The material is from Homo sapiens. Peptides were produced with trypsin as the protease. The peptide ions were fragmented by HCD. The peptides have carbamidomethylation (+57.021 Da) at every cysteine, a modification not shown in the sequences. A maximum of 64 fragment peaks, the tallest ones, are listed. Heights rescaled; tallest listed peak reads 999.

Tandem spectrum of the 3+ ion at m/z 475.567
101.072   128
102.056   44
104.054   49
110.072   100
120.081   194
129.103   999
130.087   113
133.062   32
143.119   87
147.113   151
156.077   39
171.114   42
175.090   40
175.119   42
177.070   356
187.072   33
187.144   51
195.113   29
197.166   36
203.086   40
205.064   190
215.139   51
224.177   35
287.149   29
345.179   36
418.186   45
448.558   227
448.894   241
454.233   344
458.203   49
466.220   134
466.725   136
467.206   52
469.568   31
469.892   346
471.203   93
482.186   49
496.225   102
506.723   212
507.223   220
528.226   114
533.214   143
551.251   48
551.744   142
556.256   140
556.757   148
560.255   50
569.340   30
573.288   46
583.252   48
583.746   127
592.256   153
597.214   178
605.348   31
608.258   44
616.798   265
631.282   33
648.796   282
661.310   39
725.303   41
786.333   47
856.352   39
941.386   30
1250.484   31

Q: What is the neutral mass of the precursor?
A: First m/z − 1.00728, then × 3: 1423.679 Da.

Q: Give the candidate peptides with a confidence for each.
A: KLQAQMKDCM[Oxidation]R
Confidence: almost certain, 99%

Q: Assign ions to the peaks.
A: 101.072 [imm Q], 104.054 [imm M], 175.119 [y(1)], 224.177 [b(2)-H2O], 418.186 [y(3)-CH4SO], 454.233 [precursor-CH4SO^3], 469.892 [precursor-NH3^3], 482.186 [y(3)], 496.225 [y(8)-CH4SO^2], 528.226 [y(8)^2], 533.214 [y(4)-CH4SO], 560.255 [y(9)-CH4SO^2], 569.340 [b(5)], 583.252 [y(9)-H2O^2], 583.746 [y(9)-NH3^2], 592.256 [y(9)^2], 597.214 [y(4)], 616.798 [y(10)-CH4SO^2], 648.796 [y(10)^2], 661.310 [y(5)-CH4SO], 725.303 [y(5)], 856.352 [y(6)]

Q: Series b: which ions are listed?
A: b5.

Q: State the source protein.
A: Myosin-9 (MYH9, P35579), residues 1642 to 1652.

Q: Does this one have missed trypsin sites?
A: Yes, 2: after K1 and K7.

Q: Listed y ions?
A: y1, y3, y4, y5, y6, y8, y9 and y10.